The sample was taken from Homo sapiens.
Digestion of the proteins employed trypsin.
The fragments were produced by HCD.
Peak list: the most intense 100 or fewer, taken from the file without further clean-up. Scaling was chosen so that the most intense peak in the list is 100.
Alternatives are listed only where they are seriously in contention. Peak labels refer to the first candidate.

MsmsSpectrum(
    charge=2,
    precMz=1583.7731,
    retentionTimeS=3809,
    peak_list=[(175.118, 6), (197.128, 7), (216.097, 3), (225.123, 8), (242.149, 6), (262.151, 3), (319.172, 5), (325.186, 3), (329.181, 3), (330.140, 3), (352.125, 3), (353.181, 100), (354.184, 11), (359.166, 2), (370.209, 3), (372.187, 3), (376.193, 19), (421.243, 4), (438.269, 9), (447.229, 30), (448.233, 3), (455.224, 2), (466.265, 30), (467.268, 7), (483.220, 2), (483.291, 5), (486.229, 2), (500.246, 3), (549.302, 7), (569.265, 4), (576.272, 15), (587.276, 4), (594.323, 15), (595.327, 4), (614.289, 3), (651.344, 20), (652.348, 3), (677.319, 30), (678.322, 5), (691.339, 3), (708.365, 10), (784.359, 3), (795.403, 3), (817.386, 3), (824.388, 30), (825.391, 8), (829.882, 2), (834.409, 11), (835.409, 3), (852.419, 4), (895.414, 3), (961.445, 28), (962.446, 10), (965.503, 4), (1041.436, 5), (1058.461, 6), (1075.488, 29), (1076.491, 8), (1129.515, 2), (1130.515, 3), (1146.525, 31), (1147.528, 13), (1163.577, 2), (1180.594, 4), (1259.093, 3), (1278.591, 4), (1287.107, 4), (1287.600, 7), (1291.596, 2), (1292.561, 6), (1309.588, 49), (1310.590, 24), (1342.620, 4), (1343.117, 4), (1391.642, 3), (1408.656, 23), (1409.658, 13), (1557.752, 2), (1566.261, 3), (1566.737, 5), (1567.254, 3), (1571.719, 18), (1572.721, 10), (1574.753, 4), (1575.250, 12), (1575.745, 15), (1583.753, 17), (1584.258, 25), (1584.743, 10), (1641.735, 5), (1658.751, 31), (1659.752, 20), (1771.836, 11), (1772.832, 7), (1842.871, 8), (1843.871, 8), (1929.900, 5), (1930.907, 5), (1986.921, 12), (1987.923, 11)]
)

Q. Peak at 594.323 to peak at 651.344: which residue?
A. A gap of 57.021 fits glycine (G), residue mass 57.021.

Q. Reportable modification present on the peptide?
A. Yes, it has cyclisation to pyroglutamate on the N-terminus.

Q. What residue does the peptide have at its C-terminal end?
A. R (arginine).

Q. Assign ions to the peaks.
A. 175.118 = y_1, 262.151 = y_2, 319.172 = y_3, 376.193 = y_4, 447.229 = y_5, 576.272 = y_6, 677.319 = y_7, 824.388 = y_8, 961.445 = y_9, 1075.488 = y_10, 1146.525 = y_11, 1309.588 = y_12, 1408.656 = y_13, 1571.719 = y_14, 1658.751 = y_15, 829.882 = y_15++, 1771.836 = y_16, 1842.871 = y_17, 1929.900 = y_18, 1986.921 = y_19, 1287.107 = y_26++, 225.123 = b_2, 353.181 = b_3, 466.265 = b_4, 594.323 = b_5, 651.344 = b_6, 708.365 = b_7, 795.403 = b_8, 852.419 = b_9, 965.503 = b_10, 1180.594 = b_12, 359.166 = y_4-NH3, 1058.461 = y_10-NH3, 1292.561 = y_12-NH3, 1391.642 = y_13-NH3, 1641.735 = y_15-NH3, 1278.591 = y_26-NH3++, 1342.620 = y_27-NH3++, 691.339 = b_7-NH3, 834.409 = b_9-H2O, 197.128 = a_2, 325.186 = a_3, 438.269 = a_4, 1574.753 = p-H2O++, 1575.250 = p-NH3++, 1583.753 = p++, 216.097 = int. NT, 242.149 = int. LQ, 329.181 = int. LNT, 330.140 = int. QGGS, 370.209 = int. QLQ, 372.187 = int. SGLN, 483.291 = int. LQLQ, 354.184 = b_3 isotope, 448.233 = y_5 isotope, 467.268 = b_4 isotope, 595.327 = b_5 isotope, 652.348 = b_6 isotope, 678.322 = y_7 isotope, 825.391 = y_8 isotope, 835.409 = b_9-H2O isotope, 962.446 = y_9 isotope, 1076.491 = y_10 isotope, 1147.528 = y_11 isotope, 1287.600 = y_26++ isotope, 1310.590 = y_12 isotope, 1343.117 = y_27-NH3++ isotope, 1409.658 = y_13 isotope, 1572.721 = y_14 isotope, 1575.745 = p-NH3++ isotope, 1584.258 = p++ isotope, 1659.752 = y_15 isotope, 1772.832 = y_16 isotope, 1843.871 = y_17 isotope, 1930.907 = y_18 isotope, 1987.923 = y_19 isotope

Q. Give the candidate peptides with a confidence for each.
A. (-17.03)-QLQLQGGSGLNTGSALSYVYANHFTEAGGSR (confidence 0.99)

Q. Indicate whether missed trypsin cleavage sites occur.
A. Missed sites: 0.

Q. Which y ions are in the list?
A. y1, y2, y3, y4, y5, y6, y7, y8, y9, y10, y11, y12, y13, y14, y15, y16, y17, y18, y19 and y26.

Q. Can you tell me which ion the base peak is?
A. m/z 353.181 is due to b_3, that is, the first 3 residues (QLQ), charge 1+.

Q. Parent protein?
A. Collagen alpha-3(VI) chain (COL6A3, P12111), residues 708 to 738.